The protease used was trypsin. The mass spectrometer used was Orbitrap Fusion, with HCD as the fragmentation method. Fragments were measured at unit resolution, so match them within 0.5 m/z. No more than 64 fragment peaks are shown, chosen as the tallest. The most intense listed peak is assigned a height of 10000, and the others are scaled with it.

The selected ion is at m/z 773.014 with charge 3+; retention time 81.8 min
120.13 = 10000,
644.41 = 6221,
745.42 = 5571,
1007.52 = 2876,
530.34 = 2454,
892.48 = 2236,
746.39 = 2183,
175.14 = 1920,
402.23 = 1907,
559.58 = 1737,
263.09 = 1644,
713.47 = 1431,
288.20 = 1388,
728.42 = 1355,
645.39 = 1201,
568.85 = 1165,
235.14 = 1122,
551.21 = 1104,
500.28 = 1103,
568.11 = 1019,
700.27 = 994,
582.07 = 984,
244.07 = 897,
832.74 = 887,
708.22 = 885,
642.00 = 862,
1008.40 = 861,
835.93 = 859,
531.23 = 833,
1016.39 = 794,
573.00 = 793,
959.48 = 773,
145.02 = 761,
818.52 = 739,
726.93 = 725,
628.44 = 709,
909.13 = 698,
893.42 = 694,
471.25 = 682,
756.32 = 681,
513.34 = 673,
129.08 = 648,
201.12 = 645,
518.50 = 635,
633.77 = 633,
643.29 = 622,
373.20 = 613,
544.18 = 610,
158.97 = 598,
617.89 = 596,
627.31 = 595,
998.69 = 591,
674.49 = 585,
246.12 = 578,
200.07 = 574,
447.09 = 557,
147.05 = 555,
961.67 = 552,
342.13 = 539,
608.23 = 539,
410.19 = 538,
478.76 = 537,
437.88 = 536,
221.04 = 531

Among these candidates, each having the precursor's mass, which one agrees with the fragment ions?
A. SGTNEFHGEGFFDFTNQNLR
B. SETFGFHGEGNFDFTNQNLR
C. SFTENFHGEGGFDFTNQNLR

Option A, SGTNEFHGEGFFDFTNQNLR. A count of matched b and y ions gives 16 for A, 14 for B and 14 for C.

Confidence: 0.99
Peak labels:
* 175.14 = y_1 +R
* 288.20 = y_2 +L
* 402.23 = y_3 +N
* 530.34 = y_4 +Q
* 644.41 = y_5 +N
* 745.42 = y_6 +T
* 373.20 = y_6²⁺
* 892.48 = y_7 +F
* 1007.52 = y_8 +D
* 145.02 = b_2 +SG
* 246.12 = b_3 +T
* 959.48 = b_9
* 1016.39 = b_10 +G
* 582.07 = b_11²⁺ +F
* 713.47 = b_13²⁺ +FD
* 513.34 = y_4-NH3
* 627.31 = y_5-NH3
* 728.42 = y_6-NH3
* 342.13 = b_4-H2O
* 471.25 = b_5-H2O
* 756.32 = b_7-NH3
* 120.13 = immonium F
* 531.23 = y_4 13C
* 645.39 = y_5 13C
* 746.39 = y_6 13C
* 893.42 = y_7 13C
* 1008.40 = y_8 13C